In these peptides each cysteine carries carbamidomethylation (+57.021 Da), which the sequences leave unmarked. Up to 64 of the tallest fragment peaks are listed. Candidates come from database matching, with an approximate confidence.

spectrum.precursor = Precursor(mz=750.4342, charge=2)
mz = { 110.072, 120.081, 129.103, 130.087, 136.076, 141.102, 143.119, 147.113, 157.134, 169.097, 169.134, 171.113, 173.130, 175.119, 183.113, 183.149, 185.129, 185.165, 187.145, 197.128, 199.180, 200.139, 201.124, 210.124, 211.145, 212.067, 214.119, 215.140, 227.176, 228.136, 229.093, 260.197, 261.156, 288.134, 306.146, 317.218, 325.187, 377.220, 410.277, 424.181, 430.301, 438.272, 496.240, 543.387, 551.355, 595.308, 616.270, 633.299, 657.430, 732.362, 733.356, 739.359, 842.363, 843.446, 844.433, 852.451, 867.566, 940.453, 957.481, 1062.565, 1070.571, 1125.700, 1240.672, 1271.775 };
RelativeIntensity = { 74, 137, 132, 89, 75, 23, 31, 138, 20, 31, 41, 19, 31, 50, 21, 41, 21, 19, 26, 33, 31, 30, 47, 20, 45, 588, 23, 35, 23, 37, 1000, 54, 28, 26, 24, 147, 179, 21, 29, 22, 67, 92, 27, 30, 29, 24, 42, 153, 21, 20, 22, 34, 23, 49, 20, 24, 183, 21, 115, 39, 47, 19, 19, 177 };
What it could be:
* [Carbamyl]-GQFSAVPLNLIGLK (near certain)
Mods: carbamylation on the N-terminus | Elemental formula: C69H114N18O19 | Calculated monoisotopic mass: 1498.8508 Da | Intensity explained: 81% | Cleavages seen: 8 of 13 | Observed mass: 1498.854 Da | Stretches of unproven order: G1-Q2, F3-V6, P7-L8
Ions assigned: 120.081 (immonium F), 129.103 (y1-H2O), 130.087 (y1-NH3), 143.119 (internal AV-CO), 147.113 (y1), 169.134 (internal VP-CO), 171.113 (internal AV), 183.149 (internal PL-CO), 197.128 (internal VP), 199.180 (internal LI-CO), 200.139 (internal LN-CO), 211.145 (internal PL), 212.067 (b2-NH3), 227.176 (internal LI), 228.136 (internal LN), 229.093 (b2), 260.197 (y2), 288.134 (internal FSA-H2O), 306.146 (internal FSA), 317.218 (y3), 325.187 (internal PLN), 430.301 (y4), 438.272 (internal PLNL), 543.387 (y5), 551.355 (internal PLNLI), 616.270 (b6-NH3), 633.299 (b6), 657.430 (y6), 867.566 (y8), 940.453 (b9-NH3), 957.481 (b9), 1070.571 (b10), 1240.672 (b12), 1271.775 (y12)

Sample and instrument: Sampled organism(s): Homo sapiens. Ion dissociation was performed by HCD.